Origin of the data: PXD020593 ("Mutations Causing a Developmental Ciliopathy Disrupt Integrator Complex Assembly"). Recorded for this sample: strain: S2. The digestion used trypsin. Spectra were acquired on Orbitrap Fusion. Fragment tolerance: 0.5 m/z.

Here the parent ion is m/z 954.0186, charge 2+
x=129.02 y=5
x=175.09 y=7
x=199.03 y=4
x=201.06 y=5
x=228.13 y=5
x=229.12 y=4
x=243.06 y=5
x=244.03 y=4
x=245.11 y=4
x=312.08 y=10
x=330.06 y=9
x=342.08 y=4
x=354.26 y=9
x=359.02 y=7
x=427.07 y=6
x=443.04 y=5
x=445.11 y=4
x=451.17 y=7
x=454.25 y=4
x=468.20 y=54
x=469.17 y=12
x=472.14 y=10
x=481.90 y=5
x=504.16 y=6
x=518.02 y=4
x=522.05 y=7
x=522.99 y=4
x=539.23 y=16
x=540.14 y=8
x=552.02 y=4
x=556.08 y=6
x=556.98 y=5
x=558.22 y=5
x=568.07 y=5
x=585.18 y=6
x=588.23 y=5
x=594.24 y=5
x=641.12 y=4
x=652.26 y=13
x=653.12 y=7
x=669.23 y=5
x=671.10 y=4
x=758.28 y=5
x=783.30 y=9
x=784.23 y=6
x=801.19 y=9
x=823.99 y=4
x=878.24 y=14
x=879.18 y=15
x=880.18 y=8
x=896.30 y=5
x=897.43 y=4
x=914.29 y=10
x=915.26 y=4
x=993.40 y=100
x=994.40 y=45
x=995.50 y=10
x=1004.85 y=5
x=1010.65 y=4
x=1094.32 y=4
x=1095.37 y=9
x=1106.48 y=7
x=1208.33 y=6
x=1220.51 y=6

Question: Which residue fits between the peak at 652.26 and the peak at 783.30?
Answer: The separation is 131.04, consistent with methionine (M) at residue mass 131.04.

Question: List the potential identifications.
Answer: {"LSELDENIPLMLAPPVR": "99%"}

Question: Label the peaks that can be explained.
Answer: 993.40 is y(9); 468.20 is y(4); 994.40 is y(9) isotope; 539.23 is y(5); 652.26 is y(6); 469.17 is y(4) isotope; 914.29 is b(8); 312.08 is b(3)-H2O; 330.06 is b(3); 783.30 is y(7); 801.19 is b(7); 175.09 is y(1); 451.17 is y(4)-NH3; 653.12 is y(6) isotope; 1220.51 is y(11); 669.23 is b(6)-H2O; 558.22 is b(5); 201.06 is b(2); 443.04 is b(4); 915.26 is b(8) isotope

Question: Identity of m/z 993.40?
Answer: For m/z 993.40, the assignment is y(9): the last 9 residues (PLMLAPPVR), charge 1+.

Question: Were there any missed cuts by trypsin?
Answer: Zero.

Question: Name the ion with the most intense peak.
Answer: For m/z 993.40, the assignment is y(9): the last 9 residues (PLMLAPPVR), charge 1+.